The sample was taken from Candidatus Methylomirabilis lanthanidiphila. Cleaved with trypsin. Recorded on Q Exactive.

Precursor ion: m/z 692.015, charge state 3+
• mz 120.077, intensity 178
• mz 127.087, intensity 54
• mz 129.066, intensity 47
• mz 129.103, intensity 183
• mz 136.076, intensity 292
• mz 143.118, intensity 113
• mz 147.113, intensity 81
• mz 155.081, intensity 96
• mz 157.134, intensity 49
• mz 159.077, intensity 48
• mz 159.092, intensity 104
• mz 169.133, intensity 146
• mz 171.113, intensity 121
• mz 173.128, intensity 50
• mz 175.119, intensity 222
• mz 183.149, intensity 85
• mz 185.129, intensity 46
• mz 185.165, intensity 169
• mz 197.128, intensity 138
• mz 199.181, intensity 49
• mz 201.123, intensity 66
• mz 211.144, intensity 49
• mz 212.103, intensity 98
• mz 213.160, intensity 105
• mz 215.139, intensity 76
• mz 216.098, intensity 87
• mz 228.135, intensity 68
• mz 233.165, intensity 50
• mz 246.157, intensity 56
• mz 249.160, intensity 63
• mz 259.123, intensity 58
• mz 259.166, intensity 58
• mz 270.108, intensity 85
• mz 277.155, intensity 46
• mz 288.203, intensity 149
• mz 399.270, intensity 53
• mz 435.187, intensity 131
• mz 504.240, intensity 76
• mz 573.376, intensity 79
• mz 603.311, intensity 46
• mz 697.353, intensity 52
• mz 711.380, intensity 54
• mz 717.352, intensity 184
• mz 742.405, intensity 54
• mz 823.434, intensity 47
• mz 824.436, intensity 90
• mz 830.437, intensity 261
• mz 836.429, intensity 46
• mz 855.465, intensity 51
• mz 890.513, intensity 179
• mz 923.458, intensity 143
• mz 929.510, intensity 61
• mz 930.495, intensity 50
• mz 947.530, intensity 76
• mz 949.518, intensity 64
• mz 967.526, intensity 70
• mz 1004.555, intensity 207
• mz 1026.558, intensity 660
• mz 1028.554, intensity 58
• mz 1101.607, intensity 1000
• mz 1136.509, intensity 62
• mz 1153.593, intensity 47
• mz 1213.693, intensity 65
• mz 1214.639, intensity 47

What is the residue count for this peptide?
The peptide is 19 residues long.

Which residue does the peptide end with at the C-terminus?
Arginine, symbol R.

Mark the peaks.
175.119 (y1), 246.157 (y2), 504.240 (y4), 603.311 (y5), 717.352 (y6), 830.437 (y7), 929.510 (y8), 1026.558 (y9), 216.098 (b2), 697.353 (b7), 136.076 (Imm-Y)

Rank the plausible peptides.
1. TNPSSPIYGMPVLNVEEAR	0.99

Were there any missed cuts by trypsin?
There are none.

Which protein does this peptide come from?
NAD(P) transhydrogenase subunit beta (MELA_03047, A0A564ZPR8), residues 396 to 414.

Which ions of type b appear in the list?
b2 and b7.